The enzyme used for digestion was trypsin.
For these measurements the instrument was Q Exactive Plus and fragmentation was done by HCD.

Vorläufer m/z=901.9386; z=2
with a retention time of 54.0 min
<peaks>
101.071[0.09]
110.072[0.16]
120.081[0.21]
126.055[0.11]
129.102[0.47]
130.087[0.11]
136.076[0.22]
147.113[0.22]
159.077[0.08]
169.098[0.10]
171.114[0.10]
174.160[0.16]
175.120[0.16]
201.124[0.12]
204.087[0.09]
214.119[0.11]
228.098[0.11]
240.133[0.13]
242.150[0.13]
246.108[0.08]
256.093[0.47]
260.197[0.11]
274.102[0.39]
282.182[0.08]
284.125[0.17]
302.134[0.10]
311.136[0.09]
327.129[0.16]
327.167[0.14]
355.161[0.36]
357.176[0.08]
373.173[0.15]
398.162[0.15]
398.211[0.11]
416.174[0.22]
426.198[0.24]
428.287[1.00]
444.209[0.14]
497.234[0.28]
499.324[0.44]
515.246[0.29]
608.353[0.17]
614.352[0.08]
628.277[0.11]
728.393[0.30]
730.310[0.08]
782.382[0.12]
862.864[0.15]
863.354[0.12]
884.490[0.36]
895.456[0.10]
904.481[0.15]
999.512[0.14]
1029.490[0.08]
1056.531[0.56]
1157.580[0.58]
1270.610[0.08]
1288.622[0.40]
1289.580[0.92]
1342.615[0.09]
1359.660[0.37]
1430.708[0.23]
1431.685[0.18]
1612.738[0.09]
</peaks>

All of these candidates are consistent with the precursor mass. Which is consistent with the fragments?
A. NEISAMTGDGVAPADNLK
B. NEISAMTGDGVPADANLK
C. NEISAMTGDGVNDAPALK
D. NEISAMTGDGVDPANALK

C.

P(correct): 0.99
Assignments: 129.102 = y1-H2O; 130.087 = y1-NH3; 147.113 = y1; 159.077 = int(SA); 169.098 = int(AP); 201.124 = int(IS); 214.119 = int(VN); 240.133 = int(APA); 256.093 = int(TGD-H2O); 260.197 = y2; 274.102 = int(TGD); 282.182 = int(PAL); 284.125 = int(DAP); 355.161 = int(DAPA); 357.176 = b3; 426.198 = b4-H2O; 428.287 = y4; 444.209 = b4; 497.234 = b5-H2O; 499.324 = y5; 515.246 = b5; 614.352 = y6; 628.277 = b6-H2O; 728.393 = y7; 730.310 = b7-NH3; 884.490 = y9; 999.512 = y10; 1056.531 = y11; 1157.580 = y12; 1270.610 = y13-H2O; 1288.622 = y13; 1359.660 = y14